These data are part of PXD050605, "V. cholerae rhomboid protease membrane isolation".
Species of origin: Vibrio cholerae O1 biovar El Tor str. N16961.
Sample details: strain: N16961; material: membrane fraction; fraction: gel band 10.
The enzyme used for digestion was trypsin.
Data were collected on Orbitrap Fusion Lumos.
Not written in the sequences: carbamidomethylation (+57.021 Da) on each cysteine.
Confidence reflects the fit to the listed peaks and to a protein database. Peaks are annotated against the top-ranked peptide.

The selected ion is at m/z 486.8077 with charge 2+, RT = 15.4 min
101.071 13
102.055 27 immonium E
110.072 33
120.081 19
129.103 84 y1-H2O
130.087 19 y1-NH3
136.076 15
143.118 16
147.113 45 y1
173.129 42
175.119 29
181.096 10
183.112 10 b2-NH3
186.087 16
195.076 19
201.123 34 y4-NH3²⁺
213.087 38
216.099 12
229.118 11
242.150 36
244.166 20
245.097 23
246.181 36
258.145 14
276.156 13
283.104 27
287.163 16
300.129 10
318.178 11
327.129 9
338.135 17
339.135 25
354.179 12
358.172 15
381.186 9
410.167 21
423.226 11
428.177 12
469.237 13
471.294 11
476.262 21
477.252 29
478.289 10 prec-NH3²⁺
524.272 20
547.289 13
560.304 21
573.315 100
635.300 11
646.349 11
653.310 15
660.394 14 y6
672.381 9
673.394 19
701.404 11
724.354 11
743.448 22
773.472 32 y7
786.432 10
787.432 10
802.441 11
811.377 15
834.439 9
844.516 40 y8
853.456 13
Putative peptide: KALLETGLK
Match confidence: 99%
PTMs: none
Chemical formula: C44H81N11O13
Error: -0.7 ppm
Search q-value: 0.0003
From protein: Accessory colonization factor AcfA (VC_0844, H9L4S5)
Precursor neutral mass: 971.601 Da